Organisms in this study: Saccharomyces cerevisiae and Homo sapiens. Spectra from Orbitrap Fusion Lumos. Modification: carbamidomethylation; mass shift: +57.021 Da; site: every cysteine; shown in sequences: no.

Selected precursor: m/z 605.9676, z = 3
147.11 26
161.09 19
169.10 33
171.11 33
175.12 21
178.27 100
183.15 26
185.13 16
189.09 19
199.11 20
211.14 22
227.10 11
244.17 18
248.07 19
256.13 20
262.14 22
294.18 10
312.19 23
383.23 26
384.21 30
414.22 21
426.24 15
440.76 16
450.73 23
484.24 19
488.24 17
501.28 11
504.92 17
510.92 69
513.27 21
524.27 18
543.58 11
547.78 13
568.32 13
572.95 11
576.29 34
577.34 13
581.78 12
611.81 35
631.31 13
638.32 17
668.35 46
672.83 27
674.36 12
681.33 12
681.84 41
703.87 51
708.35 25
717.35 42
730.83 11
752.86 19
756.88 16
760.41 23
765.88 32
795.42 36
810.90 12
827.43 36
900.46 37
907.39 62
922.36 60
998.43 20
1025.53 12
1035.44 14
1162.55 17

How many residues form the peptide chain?
Its length is 17 residues.

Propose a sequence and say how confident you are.
1. TPLALAGS(ph)PTPKNPEDK: 99%

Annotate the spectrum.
{"147.11": "y1", "262.14": "y2", "488.24": "y4", "827.43": "y7", "414.22": "y7^2+", "1025.53": "y9", "513.27": "y9^2+", "752.86": "y14^2+", "199.11": "b2", "312.19": "b3", "383.23": "b4", "547.78": "y10-98^2+", "576.29": "y11-98^2+", "611.81": "y12-98^2+", "668.35": "y13-98^2+", "703.87": "y14-98^2+", "760.41": "y15-98^2+", "294.18": "b3-18", "171.11": "a2", "681.33": "internal PKNPED"}

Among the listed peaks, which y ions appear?
y1, y2, y4, y7, y9 and y14.

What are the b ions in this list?
b2, b3 and b4.

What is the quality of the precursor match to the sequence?
The m/z calculates to 605.9678, so the error is -0.3 ppm.

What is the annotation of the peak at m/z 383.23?
That peak, m/z 383.23, is b4: the first 4 residues (TPLA), charge 1+.